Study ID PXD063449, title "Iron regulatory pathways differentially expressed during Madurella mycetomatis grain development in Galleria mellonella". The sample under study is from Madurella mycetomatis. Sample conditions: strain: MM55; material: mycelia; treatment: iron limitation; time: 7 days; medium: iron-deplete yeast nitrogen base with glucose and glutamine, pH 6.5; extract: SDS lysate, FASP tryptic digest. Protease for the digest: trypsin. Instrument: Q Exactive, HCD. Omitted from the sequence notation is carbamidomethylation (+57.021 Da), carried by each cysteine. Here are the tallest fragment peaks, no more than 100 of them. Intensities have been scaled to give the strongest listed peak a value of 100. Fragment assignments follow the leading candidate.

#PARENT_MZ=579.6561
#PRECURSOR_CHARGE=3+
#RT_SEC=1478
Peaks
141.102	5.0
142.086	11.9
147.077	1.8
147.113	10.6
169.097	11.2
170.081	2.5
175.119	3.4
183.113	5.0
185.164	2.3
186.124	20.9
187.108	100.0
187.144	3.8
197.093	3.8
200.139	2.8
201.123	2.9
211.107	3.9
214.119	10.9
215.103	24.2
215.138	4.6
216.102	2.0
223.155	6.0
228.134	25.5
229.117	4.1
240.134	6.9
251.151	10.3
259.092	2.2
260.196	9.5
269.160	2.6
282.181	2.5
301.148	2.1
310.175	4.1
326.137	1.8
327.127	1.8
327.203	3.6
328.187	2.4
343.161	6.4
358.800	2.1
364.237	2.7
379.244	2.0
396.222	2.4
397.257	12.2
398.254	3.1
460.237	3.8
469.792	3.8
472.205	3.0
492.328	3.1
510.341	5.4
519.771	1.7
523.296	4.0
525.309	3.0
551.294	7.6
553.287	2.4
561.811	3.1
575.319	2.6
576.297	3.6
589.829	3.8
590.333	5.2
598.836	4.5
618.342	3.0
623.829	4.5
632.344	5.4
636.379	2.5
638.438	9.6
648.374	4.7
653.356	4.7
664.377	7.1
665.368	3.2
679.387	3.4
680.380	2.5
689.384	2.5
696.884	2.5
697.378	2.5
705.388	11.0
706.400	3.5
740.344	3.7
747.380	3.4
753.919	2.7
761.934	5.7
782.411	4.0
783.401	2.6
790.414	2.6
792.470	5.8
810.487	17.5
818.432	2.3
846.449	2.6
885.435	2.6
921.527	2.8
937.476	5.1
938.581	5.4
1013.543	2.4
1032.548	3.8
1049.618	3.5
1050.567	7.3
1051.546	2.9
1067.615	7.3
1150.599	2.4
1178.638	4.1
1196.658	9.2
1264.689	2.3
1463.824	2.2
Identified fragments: {"y1 +K": 147.113, "y2 +I": 260.196, "y3 +H": 397.257, "y4 +L": 510.341, "y5 +K": 638.438, "y7 +GD": 810.487, "y8 +K": 938.581, "y8++": 469.792, "y9 +E": 1067.615, "y10 +E": 1196.658, "y10++": 598.836, "y11++ +V": 648.374, "y12++ +N": 705.388, "y13++ +I": 761.934, "b2 +DV": 215.103, "b3 +I": 328.187, "y3-H2O": 379.244, "y4-H2O": 492.328, "y7-H2O": 792.470, "y9-H2O": 1049.618, "y9-H2O++": 525.309, "y10-H2O": 1178.638, "y10-H2O++": 589.829, "y10-NH3++": 590.333, "y12-NH3++": 696.884, "b2-H2O": 197.093, "b3-H2O": 310.175, "b5-H2O": 523.296, "a2": 187.108, "int(KG)": 186.124, "int(IN-CO)": 200.139, "int(VE-CO)": 201.123, "int(VE-H2O)": 211.107, "int(NV)": 214.119, "int(LH-CO)": 223.155, "int(IN)": 228.134, "int(VE)": 229.117, "int(LH)": 251.151, "int(EE)": 259.092, "int(VIN)": 327.203, "int(NVE)": 343.161, "int(LHI)": 364.237, "int(NVEE)": 472.205}
Putative IDs:
* DVINVEEKGDKLHIK 99%
Mass error: -0.2 ppm; Bond coverage: 12 of 14; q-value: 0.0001; Protein's organism: Madurella mycetomatis; Neutral mass: 1735.946 Da; Order not shown by the fragments: D1-V2, G9-D10